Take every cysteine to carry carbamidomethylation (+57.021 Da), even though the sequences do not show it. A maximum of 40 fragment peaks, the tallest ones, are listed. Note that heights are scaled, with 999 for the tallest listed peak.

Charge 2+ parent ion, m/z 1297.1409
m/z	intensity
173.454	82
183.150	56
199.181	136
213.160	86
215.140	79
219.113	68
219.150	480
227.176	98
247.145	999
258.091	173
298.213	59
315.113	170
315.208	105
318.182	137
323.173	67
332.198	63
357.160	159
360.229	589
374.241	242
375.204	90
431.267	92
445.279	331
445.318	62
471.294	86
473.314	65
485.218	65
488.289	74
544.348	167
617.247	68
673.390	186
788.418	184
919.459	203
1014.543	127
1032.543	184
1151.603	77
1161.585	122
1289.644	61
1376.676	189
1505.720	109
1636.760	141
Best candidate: FVLIAGPCVMESQELMDEVAGGIK, 99%
Modified residues: only the fixed ones
Elemental formula: C113H185N27O36S3
Monoisotopic mass: 2592.2638 Da
Bond coverage: 15 of 23
Protein match: 2-dehydro-3-deoxyphosphooctonate aldolase (kdsA, Q8RE91)
Taxon: Fusobacterium nucleatum
Stretches of unproven order: F1-V2, G6-V9, E18-V19, G21-K24
Assignments: y4 at 374.241; y5 at 445.279; y7 at 673.390; y8 at 788.418; y9 at 919.459; y10 at 1032.543; y11 at 1161.585; y12 at 1289.644; y13 at 1376.676; y14 at 1505.720; y15 at 1636.760; b2 at 247.145; b3 at 360.229; b4 at 473.314; b5 at 544.348; a2 at 219.150; a4 at 445.318; int. LI-CO at 199.181; int. VL at 213.160; int. LI at 227.176; int. PC at 258.091; int. LIA at 298.213; int. GPC at 315.113; int. PCV at 357.160; int. PCVME at 617.247

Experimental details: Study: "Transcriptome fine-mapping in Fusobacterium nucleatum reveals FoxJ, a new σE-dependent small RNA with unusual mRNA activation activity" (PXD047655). Sample origin: Fusobacterium nucleatum subsp. nucleatum ATCC 23726. Experimental condition: strain: ATCC 23726; material: cells; genome: NZ_CP028109.1. The digestion used trypsin. MS instrument: Orbitrap Fusion | fragmentation: HCD.